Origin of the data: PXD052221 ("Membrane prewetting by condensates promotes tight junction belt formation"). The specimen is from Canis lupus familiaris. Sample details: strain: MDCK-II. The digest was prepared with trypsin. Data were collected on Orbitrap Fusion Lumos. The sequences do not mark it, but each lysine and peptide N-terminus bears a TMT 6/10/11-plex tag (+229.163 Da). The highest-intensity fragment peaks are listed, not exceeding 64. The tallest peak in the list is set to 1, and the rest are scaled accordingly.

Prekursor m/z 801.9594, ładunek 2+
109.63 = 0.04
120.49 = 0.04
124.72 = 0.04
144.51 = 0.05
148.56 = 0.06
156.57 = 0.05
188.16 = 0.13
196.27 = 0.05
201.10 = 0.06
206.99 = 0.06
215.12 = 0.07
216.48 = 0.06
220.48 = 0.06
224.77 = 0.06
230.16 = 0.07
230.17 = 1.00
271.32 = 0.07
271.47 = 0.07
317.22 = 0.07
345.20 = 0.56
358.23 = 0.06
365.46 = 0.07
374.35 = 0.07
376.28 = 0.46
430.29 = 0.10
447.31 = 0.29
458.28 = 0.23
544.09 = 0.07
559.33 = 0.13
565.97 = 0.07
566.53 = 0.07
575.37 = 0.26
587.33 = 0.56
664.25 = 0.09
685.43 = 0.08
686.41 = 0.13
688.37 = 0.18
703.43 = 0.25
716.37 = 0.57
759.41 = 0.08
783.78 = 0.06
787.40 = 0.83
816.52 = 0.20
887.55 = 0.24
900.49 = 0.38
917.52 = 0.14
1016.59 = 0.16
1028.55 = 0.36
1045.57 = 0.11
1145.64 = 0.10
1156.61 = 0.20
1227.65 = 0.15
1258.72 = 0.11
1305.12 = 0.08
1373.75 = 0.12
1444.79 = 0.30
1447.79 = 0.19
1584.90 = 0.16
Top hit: DLEEALQQAK (99%)
Modifications: only the fixed ones
Monoisotopic mass: 1601.9030 Da
Precursor mass error: +0.8 ppm
Explained intensity: 74%
Cleavages seen: 9 of 9
Protein: Keratin, type II cytoskeletal 2 epidermal (KRT2, P35908)
Specificity: one end was not made by the enzyme
Residues whose order the peaks leave open: none
Peaks accounted for:
  230.17 intact tag
  787.40 b5
  716.37 b4
  587.33 b3
  345.20 b1
  376.28 y1
  900.49 b6
  1028.55 b7
  447.31 y2
  575.37 y3
  703.43 y4
  887.55 y6
  458.28 b2
  1156.61 b8
  816.52 y5
  688.37 a4
  1016.59 y7
  1227.65 b9
  686.41 y4-NH3
  559.33 a3
  1258.72 y9
  1145.64 y8
  430.29 a2
  759.41 a5
  685.43 y4-H2O